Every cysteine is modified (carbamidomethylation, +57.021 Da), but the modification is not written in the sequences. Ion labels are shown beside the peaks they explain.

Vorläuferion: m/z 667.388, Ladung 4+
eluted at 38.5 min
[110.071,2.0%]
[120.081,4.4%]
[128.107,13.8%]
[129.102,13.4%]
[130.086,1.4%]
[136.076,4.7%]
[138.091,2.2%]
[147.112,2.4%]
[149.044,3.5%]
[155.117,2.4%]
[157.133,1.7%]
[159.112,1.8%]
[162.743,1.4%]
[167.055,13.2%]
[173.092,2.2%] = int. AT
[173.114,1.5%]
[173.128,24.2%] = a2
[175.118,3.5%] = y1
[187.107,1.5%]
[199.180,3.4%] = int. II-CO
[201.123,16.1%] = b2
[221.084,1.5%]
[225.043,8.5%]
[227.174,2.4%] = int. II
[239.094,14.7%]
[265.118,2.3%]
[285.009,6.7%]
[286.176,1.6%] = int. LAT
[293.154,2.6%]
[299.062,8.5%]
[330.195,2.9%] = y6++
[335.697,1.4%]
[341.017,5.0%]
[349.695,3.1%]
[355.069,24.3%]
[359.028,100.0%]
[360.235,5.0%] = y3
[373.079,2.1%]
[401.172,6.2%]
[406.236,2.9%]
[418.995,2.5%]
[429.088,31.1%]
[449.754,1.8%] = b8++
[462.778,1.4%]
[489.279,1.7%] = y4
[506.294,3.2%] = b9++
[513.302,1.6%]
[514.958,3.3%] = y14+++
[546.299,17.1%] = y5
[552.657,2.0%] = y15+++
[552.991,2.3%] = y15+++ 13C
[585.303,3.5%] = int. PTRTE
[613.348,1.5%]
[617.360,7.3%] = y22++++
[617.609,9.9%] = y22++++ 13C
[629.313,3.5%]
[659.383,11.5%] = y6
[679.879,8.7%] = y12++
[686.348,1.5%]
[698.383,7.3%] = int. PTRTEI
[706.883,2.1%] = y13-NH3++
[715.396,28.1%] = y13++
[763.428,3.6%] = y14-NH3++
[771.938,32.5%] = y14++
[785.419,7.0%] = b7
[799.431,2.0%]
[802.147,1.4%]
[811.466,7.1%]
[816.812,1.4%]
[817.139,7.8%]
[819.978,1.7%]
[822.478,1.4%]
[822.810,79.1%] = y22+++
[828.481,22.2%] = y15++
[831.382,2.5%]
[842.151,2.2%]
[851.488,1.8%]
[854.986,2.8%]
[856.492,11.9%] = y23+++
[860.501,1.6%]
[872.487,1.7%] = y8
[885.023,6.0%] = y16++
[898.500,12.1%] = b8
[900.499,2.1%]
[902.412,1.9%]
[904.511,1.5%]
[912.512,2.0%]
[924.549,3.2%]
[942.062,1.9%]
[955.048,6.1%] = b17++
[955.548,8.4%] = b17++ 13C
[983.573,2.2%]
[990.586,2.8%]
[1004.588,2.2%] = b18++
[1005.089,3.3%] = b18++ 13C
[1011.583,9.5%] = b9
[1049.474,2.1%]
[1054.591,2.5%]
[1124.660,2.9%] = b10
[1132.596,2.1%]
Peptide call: VTPTRTEIIILATRTQNVLGEKGR, 0.99
Modified residues: none
Chemical formula: C115H204N36O36
Explained intensity: 51%
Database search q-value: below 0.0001
Source protein: Small ribosomal subunit protein uS3 (RPS3, P23396)
Species: Homo sapiens
Order not fixed by the main ion series: P3-E7, T13-Q16, K22-G23

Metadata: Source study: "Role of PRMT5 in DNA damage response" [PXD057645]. The specimen is from Homo sapiens. The sample: treatment: untreated. Protease for the digest: trypsin. Fragmentation was carried out by HCD, with Orbitrap Exploris 240 as the instrument.